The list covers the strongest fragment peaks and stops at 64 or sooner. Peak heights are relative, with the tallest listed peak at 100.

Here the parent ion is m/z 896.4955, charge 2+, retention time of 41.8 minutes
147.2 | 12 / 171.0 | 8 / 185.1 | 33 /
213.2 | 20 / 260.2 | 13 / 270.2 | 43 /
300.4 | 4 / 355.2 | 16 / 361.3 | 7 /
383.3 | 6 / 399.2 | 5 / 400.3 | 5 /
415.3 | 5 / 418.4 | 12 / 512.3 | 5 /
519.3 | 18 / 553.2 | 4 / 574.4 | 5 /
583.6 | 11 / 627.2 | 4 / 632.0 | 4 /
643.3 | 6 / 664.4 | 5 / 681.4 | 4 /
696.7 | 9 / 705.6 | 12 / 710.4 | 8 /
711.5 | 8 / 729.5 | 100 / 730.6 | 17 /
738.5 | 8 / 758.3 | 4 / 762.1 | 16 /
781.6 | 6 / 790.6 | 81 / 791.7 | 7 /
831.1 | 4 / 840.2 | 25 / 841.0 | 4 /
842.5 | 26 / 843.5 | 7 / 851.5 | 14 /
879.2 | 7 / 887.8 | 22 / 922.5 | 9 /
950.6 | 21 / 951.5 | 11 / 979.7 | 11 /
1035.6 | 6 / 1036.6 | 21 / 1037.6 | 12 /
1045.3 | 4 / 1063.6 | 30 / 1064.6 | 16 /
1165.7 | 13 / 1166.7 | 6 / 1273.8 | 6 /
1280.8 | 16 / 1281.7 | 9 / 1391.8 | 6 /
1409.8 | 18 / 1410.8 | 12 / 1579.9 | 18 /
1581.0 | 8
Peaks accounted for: y1 +K = 147.2, y2 +L = 260.2, y3 +T = 361.3, y4 +G = 418.4, y5 +T = 519.3, y7 +PL = 729.5, y8 +L = 842.5, y9 +H = 979.7, y10 +G = 1036.6, y11 +E = 1165.7, y11(2+) = 583.6, y12 +D = 1280.8, y13 +E = 1409.8, y13(2+) = 705.6, y14(2+) +L = 762.1, y15 +G = 1579.9, y15(2+) = 790.6, y16(2+) +V = 840.2, b2 +IV = 213.2, b3 +G = 270.2, b4 +L = 383.3, b5 +E = 512.3, b9 = 950.6, b10 +L = 1063.6, b12 +PL = 1273.8, y4-H2O = 400.3, y7-H2O = 711.5, y11-H2O(2+) = 574.4, y12-H2O(2+) = 632.0, y13-H2O = 1391.8, y15-H2O(2+) = 781.6, y16-H2O(2+) = 831.1, b7-H2O = 738.5, a2 = 185.1, a9 = 922.5, a10 = 1035.6, prec-H2O(2+) = 887.8, y7 iso1 = 730.6, y8 iso1 = 843.5, b9 iso1 = 951.5, y10 iso1 = 1037.6, b10 iso1 = 1064.6, y11 iso1 = 1166.7, y12 iso1 = 1281.7, y13 iso1 = 1410.8, y15 iso1 = 1581.0
Likeliest peptide: IVGLEDEGHLPLTGTLK, almost certain, 99%
Modifications: none
Source protein: Uncharacterized protein Ccel_3195 (Ccel_3195, B8I0F9)
Residues: 229-245
Measured neutral mass: 1790.976 Da

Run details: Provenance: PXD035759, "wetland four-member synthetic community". Conditions of this sample: organism: Ruminiclostridium cellulolyticum + Desulfovibrio vulgaris + Methanospirillum hungatei + Methanosaeta concilii; strain: H10 + Hildenborough + JF-1 + GP6; material: cells (quad-culture cell pellet); medium: modified VM medium with 10 g/L cellulose. Proteolysis was carried out with trypsin. Instrument: LTQ Orbitrap Elite (fragmentation by HCD). Fragments were measured at unit resolution, so match them within 0.5 m/z.